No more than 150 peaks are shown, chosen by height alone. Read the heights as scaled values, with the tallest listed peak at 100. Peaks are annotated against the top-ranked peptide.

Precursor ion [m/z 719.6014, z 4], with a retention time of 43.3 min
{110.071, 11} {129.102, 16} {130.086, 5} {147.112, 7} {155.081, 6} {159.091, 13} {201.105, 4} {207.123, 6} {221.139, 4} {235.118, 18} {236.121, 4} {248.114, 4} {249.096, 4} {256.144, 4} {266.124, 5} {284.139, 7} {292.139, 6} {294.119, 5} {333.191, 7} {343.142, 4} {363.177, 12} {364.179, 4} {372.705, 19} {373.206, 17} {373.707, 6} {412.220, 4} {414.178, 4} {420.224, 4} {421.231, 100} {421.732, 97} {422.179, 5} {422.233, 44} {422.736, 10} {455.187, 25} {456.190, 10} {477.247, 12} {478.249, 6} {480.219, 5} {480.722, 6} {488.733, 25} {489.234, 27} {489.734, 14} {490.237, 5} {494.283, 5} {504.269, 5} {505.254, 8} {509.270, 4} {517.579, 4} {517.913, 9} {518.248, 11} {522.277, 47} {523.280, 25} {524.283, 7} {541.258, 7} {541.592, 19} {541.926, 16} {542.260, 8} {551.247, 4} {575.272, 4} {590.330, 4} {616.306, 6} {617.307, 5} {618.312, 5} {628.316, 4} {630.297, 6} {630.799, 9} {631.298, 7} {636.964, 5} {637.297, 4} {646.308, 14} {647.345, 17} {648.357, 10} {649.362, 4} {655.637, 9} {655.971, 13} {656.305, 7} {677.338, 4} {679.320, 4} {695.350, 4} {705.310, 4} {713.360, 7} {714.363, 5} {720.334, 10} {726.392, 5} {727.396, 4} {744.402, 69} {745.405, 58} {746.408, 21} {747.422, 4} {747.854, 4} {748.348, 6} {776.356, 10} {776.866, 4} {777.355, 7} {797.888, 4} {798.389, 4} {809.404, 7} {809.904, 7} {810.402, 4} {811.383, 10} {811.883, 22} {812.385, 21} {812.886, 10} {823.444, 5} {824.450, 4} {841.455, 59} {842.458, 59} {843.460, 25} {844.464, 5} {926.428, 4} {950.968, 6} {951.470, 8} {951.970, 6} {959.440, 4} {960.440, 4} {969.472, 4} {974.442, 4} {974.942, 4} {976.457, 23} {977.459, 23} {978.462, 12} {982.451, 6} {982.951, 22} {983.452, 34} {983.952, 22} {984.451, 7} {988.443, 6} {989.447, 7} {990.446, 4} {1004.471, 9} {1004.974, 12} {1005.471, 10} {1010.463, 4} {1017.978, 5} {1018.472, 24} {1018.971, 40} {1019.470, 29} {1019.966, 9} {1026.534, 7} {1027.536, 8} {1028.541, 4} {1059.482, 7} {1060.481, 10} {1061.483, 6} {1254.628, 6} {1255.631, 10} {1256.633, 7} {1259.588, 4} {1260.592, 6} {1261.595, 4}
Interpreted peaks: 147.112 y1 +K; 333.191 y2 +W; 420.224 y3 +S; 477.247 y4 +G; 590.330 y5 +L; 647.345 y6 +G; 744.402 y7 +P; 372.705 y7(2+); 841.455 y8 +P; 421.231 y8(2+); 1026.534 y11 +GGA; 1254.628 y13 +PM; 522.277 b4; 976.457 b10; 488.733 b10(2+); 1259.588 b12 +PW; 630.297 b12(2+); 517.579 b15(3+) +PHG; 811.383 b16(2+) +A; 541.258 b16(3+); 982.451 b20(2+); 1017.978 b21(2+) +A; 129.102 y1-H2O; 130.086 y1-NH3; 726.392 y7-H2O; 823.444 y8-H2O; 504.269 b4-H2O; 505.254 b4-NH3; 480.219 b10-NH3(2+); 494.283 a4; 155.081 int PG; 207.123 int HP-CO; 235.118 int HP; 256.144 int PW-CO; 266.124 int QH; 284.139 int PW; 292.139 int HPG; 343.142 int PMGG; 363.177 int QHP; 412.220 int PGLGS; 414.178 int PMGGA; 455.187 int PGGGAD; 509.270 int PPGLGS; 518.248 int PWPH; 575.272 int PWPHG; 646.308 int PWPHGA; 110.071 Imm-H; 159.091 Imm-W; 236.121 int HP M+1; 364.179 int QHP M+1; 373.206 y7(2+) M+1; 373.707 y7(2+) M+2; 421.732 y8(2+) M+1; 422.233 y8(2+) M+2; 422.736 y8(2+) M+3; 456.190 int PGGGAD M+1; 478.249 y4 M+1; 480.722 b10-NH3(2+) M+1; 489.234 b10(2+) M+1; 489.734 b10(2+) M+2; 490.237 b10(2+) M+3; 523.280 b4 M+1; 524.283 b4 M+2; 630.799 b12(2+) M+1; 631.298 b12(2+) M+2; 727.396 y7-H2O M+1; 745.405 y7 M+1; 746.408 y7 M+2; 824.450 y8-H2O M+1; 842.458 y8 M+1; 843.460 y8 M+2; 844.464 y8 M+3; 977.459 b10 M+1; 978.462 b10 M+2; 1027.536 y11 M+1; 1028.541 y11 M+2
Sequence: KQQHPGGGADPWPHGAPMGGAPPGLGSWK (99%)
PTMs: none
Formula: C129H187N39O35S
Theoretical neutral mass: 2874.3772 Da
Matched intensity: 65%
Cleavages seen: 15 of 28
Protein's organism: Homo sapiens
Order not shown by the fragments: K1-H4, P5-D10, P11-W12, P13-G15, P17-M18

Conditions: The sample was prepared from Homo sapiens. The sample was digested using trypsin. MS/MS fragmentation: HCD.